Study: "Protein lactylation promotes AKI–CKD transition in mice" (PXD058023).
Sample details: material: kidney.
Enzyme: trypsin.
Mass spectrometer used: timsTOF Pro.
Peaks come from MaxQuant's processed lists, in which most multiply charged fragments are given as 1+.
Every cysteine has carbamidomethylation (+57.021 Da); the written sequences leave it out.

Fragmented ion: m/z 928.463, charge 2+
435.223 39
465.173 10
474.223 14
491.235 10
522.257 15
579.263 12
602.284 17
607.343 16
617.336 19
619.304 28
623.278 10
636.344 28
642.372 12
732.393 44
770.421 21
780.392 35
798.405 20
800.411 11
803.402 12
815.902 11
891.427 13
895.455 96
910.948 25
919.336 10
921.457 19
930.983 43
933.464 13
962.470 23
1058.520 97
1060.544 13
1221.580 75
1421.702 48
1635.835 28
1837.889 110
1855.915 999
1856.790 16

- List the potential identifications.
  * YGK(hib)SLYYYIQQDTK 90%

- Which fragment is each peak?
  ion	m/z
prec	1855.915
y8	1058.520
y7	895.455
y9	1221.580
y11	1421.702
y6	732.393
b3	435.223
b6-H2O	780.392
y12	1635.835
y5	619.304
b6	798.405
b5-H2O	617.336
y5-NH3	602.284
b4	522.257
y4-NH3	474.223

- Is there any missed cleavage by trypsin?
  Missed sites: 0.